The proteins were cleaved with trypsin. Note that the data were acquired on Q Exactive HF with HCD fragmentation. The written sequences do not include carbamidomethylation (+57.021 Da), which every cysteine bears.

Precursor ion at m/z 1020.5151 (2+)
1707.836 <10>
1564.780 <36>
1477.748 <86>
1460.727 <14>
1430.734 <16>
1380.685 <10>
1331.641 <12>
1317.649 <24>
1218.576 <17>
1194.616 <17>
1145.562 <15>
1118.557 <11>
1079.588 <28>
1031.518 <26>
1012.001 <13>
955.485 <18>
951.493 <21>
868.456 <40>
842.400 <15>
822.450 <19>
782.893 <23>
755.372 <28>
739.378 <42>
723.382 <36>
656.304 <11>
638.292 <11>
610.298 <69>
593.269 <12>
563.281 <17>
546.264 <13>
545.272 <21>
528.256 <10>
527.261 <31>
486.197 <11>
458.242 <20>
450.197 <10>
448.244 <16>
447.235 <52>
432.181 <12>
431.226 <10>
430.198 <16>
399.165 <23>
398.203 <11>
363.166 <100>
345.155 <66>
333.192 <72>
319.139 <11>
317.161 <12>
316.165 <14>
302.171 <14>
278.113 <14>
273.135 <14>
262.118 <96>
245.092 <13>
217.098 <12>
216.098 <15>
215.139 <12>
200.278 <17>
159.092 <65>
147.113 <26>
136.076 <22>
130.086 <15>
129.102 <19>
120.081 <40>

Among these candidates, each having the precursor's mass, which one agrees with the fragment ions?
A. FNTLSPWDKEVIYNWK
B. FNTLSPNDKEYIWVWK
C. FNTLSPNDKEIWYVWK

Option A.

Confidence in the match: 99%
What each peak is: imm F 120.081 | y1-H2O 129.102 | y1-NH3 130.086 | imm Y 136.076 | y1 147.113 | imm W 159.092 | internal-TL 215.139 | internal-NT 216.098 | b2-NH3 245.092 | b2 262.118 | internal-YN 278.113 | internal-TLS 302.171 | y2-NH3 316.165 | y2 333.192 | b3-H2O 345.155 | b3 363.166 | internal-PWD 399.165 | y3 447.235 | b4-H2O 458.242 | internal-SPWD 486.197 | internal-PWDK 527.261 | b9²⁺ 545.272 | b5 563.281 | y4-NH3 593.269 | y4 610.298 | internal-PWDKE 656.304 | y5 723.382 | y11²⁺ 739.378 | internal-PWDKEV 755.372 | y12²⁺ 782.893 | y6 822.450 | y7 951.493 | p-NH3²⁺ 1012.001 | y8 1079.588 | y9 1194.616 | b10 1218.576 | b11 1317.649 | y10 1380.685 | b12 1430.734 | y11-NH3 1460.727 | y11 1477.748 | y12 1564.780 | b14 1707.836